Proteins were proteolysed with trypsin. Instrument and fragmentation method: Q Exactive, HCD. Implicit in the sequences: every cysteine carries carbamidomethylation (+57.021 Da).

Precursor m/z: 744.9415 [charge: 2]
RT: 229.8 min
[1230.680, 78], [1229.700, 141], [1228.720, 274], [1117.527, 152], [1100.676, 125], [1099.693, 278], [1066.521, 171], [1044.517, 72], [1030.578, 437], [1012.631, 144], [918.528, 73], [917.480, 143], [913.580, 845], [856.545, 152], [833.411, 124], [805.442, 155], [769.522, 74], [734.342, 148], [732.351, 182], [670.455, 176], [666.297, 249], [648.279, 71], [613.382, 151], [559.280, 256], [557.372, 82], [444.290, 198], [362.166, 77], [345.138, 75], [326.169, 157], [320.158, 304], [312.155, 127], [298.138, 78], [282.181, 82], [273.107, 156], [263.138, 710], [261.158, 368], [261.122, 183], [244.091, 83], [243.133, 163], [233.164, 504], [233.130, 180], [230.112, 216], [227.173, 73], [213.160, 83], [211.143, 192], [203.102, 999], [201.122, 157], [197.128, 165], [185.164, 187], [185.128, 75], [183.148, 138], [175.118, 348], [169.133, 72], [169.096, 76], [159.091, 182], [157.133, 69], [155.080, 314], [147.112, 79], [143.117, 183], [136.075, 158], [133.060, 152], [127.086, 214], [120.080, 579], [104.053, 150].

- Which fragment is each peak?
  immonium F: 120.08
y1: 175.12
a2: 233.16
b2: 261.16
y4: 444.29
y5: 557.37
y6: 670.46
y7: 769.52
y8: 856.55
y9: 913.58
y12: 1228.72

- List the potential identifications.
  FLESVGSVLLGVLR
Estimated confidence: almost certain, 99%